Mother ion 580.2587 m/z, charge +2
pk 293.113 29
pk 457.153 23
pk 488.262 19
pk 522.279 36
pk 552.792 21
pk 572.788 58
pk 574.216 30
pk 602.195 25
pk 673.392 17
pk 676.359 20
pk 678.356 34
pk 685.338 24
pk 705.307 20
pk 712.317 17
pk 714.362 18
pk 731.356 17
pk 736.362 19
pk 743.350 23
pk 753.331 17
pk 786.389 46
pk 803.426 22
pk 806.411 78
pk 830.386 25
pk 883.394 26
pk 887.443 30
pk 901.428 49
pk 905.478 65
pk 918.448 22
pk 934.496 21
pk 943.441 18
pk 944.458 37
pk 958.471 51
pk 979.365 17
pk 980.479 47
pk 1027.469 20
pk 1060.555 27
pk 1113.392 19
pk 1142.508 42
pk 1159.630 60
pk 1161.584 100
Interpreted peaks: 522.279 -> y4; 685.338 -> y5 +Y; 786.389 -> y6 +T; 901.428 -> y7 +D; 883.394 -> y7-18; 457.153 -> b4-18
Suggested sequence: EEDTYEKVF
Confidence: confident
Mods: none; Error: -4.5 ppm; Matched intensity: 16%; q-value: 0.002; Protein: 17S U2 SnRNP complex component HTATSF1 (HTATSF1, O43719); Protein positions: 630-638; Species: Homo sapiens; Observed mass: 1158.503 Da; Stretches of unproven order: E6-F9

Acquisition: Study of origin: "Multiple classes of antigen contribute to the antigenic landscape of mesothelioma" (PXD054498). Organism: Homo sapiens. Sample conditions: material: pleural effusion cells; clinical group: epithelioid malignant pleural mesothelioma; extract: HLA class I peptides (W6/32 immunoprecipitation). The peptides were not produced by a protease digestion step. Spectrometer: Bruker Daltonics timsTOF series.